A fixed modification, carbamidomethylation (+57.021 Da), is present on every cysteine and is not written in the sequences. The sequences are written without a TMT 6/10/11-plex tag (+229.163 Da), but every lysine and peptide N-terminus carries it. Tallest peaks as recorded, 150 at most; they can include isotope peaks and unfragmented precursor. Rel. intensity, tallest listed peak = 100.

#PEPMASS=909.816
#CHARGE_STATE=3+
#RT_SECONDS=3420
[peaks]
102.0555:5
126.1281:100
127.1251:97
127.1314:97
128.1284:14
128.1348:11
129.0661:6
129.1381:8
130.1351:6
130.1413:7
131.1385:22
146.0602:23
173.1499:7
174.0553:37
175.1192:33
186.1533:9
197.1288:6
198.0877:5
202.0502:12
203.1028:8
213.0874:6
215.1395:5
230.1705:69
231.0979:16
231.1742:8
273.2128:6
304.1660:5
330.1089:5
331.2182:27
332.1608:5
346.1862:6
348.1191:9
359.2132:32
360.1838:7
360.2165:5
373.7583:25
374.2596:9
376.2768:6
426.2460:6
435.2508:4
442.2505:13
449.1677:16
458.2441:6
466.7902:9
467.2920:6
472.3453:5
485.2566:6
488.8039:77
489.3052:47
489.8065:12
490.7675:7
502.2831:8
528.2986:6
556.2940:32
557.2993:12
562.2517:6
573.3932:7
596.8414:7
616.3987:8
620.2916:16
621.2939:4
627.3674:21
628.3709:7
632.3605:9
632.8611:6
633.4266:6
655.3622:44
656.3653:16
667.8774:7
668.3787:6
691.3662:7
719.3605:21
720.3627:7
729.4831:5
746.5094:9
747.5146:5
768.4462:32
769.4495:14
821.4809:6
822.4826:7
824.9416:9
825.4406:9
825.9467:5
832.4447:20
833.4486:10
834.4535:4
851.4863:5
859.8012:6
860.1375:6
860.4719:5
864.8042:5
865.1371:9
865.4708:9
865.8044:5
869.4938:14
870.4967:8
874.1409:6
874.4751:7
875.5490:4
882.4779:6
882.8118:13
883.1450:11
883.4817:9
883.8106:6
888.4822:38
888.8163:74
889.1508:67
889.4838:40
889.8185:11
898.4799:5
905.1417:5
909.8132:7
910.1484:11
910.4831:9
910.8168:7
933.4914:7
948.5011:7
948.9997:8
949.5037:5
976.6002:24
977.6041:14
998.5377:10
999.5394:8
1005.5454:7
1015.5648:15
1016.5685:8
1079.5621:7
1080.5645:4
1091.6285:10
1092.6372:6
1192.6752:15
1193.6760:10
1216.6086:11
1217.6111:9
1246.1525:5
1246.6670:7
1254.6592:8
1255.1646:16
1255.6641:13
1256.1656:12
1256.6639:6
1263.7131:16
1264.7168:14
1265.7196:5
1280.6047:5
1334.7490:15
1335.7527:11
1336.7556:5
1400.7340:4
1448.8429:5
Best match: EM[+15.9949]NVLTEW[+31.9898]LAATDTELTKR 90%
Share of listed intensity explained: 74% | Cleavages seen: 15 of 18 | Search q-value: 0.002 | Taxon: Mus musculus | Observed mass: 2726.426 Da | Residues whose order the peaks leave open: M2-N3, E7-W8, T17-K18
What each peak is: [(175.1192, "y1"), (633.4266, "y3"), (746.5094, "y4"), (373.7583, "y4^2"), (875.5490, "y5"), (976.6002, "y6"), (488.8039, "y6^2"), (1091.6285, "y7"), (1192.6752, "y8"), (596.8414, "y8^2"), (1263.7131, "y9"), (632.3605, "y9^2"), (1334.7490, "y10"), (667.8774, "y10^2"), (948.5011, "y14^2"), (359.2132, "b1"), (620.2916, "b3"), (719.3605, "b4"), (832.4447, "b5"), (933.4914, "b6"), (1280.6047, "b8"), (616.3987, "y3-NH3"), (729.4831, "y4-NH3"), (824.9416, "y12-NH3^2"), (442.2505, "b2-CH4SO"), (556.2940, "b3-CH4SO"), (655.3622, "b4-CH4SO"), (768.4462, "b5-CH4SO"), (869.4938, "b6-CH4SO"), (998.5377, "b7-CH4SO"), (1216.6086, "b8-CH4SO"), (1400.7340, "b10-CH4SO"), (331.2182, "a1"), (691.3662, "a4"), (888.4822, "parent-CH4SO^3"), (909.8132, "parent^3"), (449.1677, "TEW[+31.9898] internal"), (562.2517, "LTEW[+31.9898] internal"), (102.0555, "imm(E)"), (230.1705, "tag ion"), (126.1281, "tag reporter"), (127.1251, "tag reporter"), (127.1314, "tag reporter"), (128.1284, "tag reporter"), (128.1348, "tag reporter"), (129.1381, "tag reporter"), (130.1351, "tag reporter"), (130.1413, "tag reporter"), (131.1385, "tag reporter"), (231.1742, "tag ion 13C"), (360.2165, "b1 13C"), (374.2596, "y4^2 13C"), (489.3052, "y6^2 13C"), (489.8065, "y6^2 13C2"), (557.2993, "b3-CH4SO 13C"), (621.2939, "b3 13C"), (632.8611, "y9^2 13C"), (656.3653, "b4-CH4SO 13C"), (668.3787, "y10^2 13C"), (720.3627, "b4 13C"), (747.5146, "y4 13C"), (769.4495, "b5-CH4SO 13C"), (825.4406, "y12-NH3^2 13C"), (825.9467, "y12-NH3^2 13C2"), (833.4486, "b5 13C"), (834.4535, "b5 13C2"), (870.4967, "b6-CH4SO 13C"), (888.8163, "parent-CH4SO^3 13C"), (889.1508, "parent-CH4SO^3 13C2"), (889.4838, "parent-CH4SO^3 13C3"), (910.1484, "parent^3 13C"), (910.4831, "parent^3 13C2"), (910.8168, "parent^3 13C3"), (948.9997, "y14^2 13C"), (949.5037, "y14^2 13C2"), (977.6041, "y6 13C"), (999.5394, "b7-CH4SO 13C"), (1092.6372, "y7 13C"), (1193.6760, "y8 13C"), (1217.6111, "b8-CH4SO 13C"), (1264.7168, "y9 13C"), (1265.7196, "y9 13C2"), (1335.7527, "y10 13C"), (1336.7556, "y10 13C2")]

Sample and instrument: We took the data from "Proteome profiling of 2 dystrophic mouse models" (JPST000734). Sample source (organism): Mus musculus. Sample details: strain: C57BL/6 background; material: tibialis anterior muscle; health: mixed: healthy and Duchenne muscular dystrophy models; multiplexed genotypes: wild type, mdx, mdx52 (3 mice each); fraction: IEF fraction 41. Enzymatic digestion was performed using trypsin. The peptide ions were fragmented by HCD; the mass spectrometer was Q Exactive.